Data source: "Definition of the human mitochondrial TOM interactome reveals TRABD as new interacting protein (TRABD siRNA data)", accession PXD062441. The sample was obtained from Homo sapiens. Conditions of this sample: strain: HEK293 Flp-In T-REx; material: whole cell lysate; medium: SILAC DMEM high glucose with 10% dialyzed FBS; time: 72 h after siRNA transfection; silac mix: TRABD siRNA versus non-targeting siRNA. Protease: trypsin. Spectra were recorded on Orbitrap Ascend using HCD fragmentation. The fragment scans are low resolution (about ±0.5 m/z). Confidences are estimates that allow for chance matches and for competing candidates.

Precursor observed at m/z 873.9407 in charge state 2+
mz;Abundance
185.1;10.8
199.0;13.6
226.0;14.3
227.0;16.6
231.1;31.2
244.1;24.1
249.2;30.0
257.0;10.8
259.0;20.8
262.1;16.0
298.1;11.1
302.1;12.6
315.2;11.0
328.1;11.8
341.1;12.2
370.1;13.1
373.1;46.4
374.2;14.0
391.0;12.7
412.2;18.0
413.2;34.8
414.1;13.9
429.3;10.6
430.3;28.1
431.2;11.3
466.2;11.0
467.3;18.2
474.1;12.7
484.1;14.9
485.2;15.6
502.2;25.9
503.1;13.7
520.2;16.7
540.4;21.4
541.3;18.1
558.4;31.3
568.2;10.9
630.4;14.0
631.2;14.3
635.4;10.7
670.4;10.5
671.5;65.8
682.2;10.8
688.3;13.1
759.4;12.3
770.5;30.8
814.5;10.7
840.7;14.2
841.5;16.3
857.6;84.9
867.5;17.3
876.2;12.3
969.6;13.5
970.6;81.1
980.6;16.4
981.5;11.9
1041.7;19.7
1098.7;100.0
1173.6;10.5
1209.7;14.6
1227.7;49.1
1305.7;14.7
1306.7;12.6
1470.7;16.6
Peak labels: 1098.7 [y10], 857.6 [y7], 970.6 [y8], 671.5 [y5], 1227.7 [y11], 373.1 [b3-H2O], 558.4 [y4], 770.5 [y6], 249.2 [a2], 430.3 [y3], 502.2 [b4-H2O], 540.4 [y4-H2O], 1041.7 [y9], 412.2 [y3-H2O], 520.2 [b4], 1470.7 [y13], 1209.7 [y11-H2O], 631.2 [b5-H2O], 688.3 [b6-H2O], 302.1 [y2], 759.4 [b7-H2O], 431.2 [y3 isotope], 429.3 [y7^2]
Candidate: EFNEEGALSVLQQFK[+8.0142]
Match probability: 99%
Formula: C72[13C]6H119N17[15N]2O26
Theoretical neutral mass: 1745.8716 Da
Precursor mass error: -2.7 ppm
Explained intensity: 56%
Bond coverage: 11 of 14
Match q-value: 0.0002
Source protein: Heterogeneous nuclear ribonucleoprotein R (HNRNPR, O43390)
Taxon: Homo sapiens
Observed mass: 1745.867 Da
Residues whose order the peaks leave open: E1-F2, N3-E4, F14-K15